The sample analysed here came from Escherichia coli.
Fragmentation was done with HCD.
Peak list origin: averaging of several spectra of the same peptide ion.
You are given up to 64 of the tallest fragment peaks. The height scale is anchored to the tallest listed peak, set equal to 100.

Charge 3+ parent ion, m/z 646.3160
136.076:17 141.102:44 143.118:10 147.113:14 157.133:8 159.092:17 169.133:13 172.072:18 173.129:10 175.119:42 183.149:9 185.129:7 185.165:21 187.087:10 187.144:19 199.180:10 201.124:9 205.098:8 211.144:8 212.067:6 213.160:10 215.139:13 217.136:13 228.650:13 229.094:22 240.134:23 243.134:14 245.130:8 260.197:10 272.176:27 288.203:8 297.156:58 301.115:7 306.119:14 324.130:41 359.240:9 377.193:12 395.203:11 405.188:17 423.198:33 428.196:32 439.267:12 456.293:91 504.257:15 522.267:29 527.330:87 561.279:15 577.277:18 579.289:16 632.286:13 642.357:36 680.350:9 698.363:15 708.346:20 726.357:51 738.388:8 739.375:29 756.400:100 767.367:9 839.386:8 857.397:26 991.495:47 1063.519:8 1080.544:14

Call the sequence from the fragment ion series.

The precursor at m/z 646.3160, charge 3+, has a neutral mass of 1935.926 Da.

Starting from water plus a proton (19.018), the y series reads from the C-terminus:
y1 175.119: +156.101 = R
y2 288.203: +113.084 = L/I
y3 359.240: +71.037 = A
y4 456.293: +97.053 = P
y5 527.330: +71.037 = A
y6 642.357: +115.027 = D
y7 756.400: +114.043 = N
The last y ion falls 1180.53 short of MH+, which corresponds to a gap (residues unknown)

b ions read from the N-terminal end; the starting point is a proton (1.007):
b ion 306.119: +305.112 = a gap (residues unknown)
b ion 405.188: +99.069 = V
b ion 504.257: +99.069 = V
b ion 561.279: +57.022 = G
b ion 708.346: +147.067 = F
b ion 839.386: +131.040 = M

From b 839.386, y 756.400 and the neutral mass: 342.15 = a gap (residues unknown)

So far the sequence reads [gap 305.112]VVGFM[gap 342.15]NDAPALR, with masses in place of the unread parts. Mass does not tell L from I, so L stands for either.

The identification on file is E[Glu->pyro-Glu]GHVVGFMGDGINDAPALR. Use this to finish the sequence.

305.112 = E[Glu->pyro-Glu]GH (calculated 305.112)
342.15 = GDGI (calculated 342.154)
The peptide's calculated mass is 1935.926 Da.

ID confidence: 0.99
Annotation: 175.12 is y1, 288.20 is y2, 359.24 is y3, 456.29 is y4, 228.65 is y4++, 527.33 is y5, 642.36 is y6, 756.40 is y7, 306.12 is b3, 405.19 is b4, 504.26 is b5, 561.28 is b6, 708.35 is b7, 839.39 is b8, 439.27 is y4-NH3, 738.39 is y7-H2O, 739.38 is y7-NH3, 1080.54 is y11-H2O, 377.19 is a4, 680.35 is a7, 240.13 is int(APA), 301.12 is int(NDA)